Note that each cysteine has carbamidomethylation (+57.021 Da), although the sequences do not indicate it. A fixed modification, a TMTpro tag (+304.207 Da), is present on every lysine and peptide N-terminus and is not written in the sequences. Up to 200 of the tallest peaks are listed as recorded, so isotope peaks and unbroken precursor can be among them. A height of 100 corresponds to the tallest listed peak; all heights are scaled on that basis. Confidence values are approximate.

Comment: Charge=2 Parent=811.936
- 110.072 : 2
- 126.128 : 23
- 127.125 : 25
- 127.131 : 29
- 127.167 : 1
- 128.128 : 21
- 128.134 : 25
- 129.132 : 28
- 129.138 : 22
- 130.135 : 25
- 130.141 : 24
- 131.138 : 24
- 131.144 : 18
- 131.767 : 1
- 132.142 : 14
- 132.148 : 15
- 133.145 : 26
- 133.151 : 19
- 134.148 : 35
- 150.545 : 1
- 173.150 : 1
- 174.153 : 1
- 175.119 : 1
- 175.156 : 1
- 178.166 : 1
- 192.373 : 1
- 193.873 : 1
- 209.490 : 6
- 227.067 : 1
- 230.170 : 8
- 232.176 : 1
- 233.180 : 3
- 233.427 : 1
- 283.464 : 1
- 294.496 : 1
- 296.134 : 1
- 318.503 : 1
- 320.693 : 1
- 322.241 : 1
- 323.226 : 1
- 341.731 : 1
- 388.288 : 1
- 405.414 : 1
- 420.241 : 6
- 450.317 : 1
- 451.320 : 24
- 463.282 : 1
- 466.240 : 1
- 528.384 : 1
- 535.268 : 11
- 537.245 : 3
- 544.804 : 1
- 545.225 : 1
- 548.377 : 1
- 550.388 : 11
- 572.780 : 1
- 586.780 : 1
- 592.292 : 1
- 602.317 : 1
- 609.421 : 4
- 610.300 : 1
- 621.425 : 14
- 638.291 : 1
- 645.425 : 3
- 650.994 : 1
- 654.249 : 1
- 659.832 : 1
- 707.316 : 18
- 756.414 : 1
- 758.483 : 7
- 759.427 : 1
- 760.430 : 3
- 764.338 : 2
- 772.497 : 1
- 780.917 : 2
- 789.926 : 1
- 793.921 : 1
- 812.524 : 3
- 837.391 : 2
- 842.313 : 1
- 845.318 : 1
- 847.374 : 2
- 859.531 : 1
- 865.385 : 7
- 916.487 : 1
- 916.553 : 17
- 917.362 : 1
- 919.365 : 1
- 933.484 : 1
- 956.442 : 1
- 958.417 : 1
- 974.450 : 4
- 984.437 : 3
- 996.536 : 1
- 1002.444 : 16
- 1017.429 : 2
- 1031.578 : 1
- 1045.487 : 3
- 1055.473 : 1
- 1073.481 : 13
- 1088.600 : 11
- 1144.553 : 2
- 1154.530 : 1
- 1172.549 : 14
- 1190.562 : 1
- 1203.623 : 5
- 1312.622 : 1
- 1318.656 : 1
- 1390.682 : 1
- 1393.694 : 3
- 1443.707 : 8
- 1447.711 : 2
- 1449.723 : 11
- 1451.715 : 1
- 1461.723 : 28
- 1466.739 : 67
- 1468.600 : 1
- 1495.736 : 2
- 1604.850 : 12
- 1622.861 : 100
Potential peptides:
1) DN[Deamidated]GDGTHAVK (confidence 99%)
Mods: deamidation on N2 | Molecular formula: C56[13C]14H113N15[15N]4O24 | Share of listed intensity explained: 76% | Backbone bonds with an ion: 9 of 9 | Protein match: Filamin-C (FLNC, A0A9F5IMK9) | Residues the ladder does not order: none
Peak assignments: y1 = 451.320; y2 = 550.388; y3 = 621.425; y4 = 758.483; y5 = 859.531; y6 = 916.553; y7 = 1031.578; y8 = 1088.600; y8(2+) = 544.804; y9 = 1203.623; y9(2+) = 602.317; b1 = 420.241; b2 = 535.268; b3 = 592.292; b4 = 707.316; b5 = 764.338; b6 = 865.385; b7 = 1002.444; b8 = 1073.481; b8(2+) = 537.245; b9 = 1172.549; b9(2+) = 586.780; b6-H2O = 847.374; b7-H2O = 984.437; b8-H2O = 1055.473; b9-H2O = 1154.530; a6 = 837.391; a7 = 974.450; a8 = 1045.487; a9 = 1144.553; p = 1622.861; GTH internal = 296.134; imm. H = 110.072; reporter = 126.128; reporter = 127.125; reporter = 127.131; reporter = 128.128; reporter = 128.134; reporter = 129.132; reporter = 129.138; reporter = 130.135; reporter = 130.141; reporter = 131.138; reporter = 131.144; reporter = 132.142; reporter = 132.148; reporter = 133.145; reporter = 133.151; reporter = 134.148

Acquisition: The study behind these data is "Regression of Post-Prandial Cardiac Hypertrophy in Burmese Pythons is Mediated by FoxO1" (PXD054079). The material is from Python bivittatus. Sample conditions: material: heart ventricle tissue; mixed: pooled feeding timepoints (TMT multiplex). The proteins had been digested by trypsin. For these measurements the instrument was Q Exactive HF-X. Charge deconvolution was applied to those fragments whose charge was readable.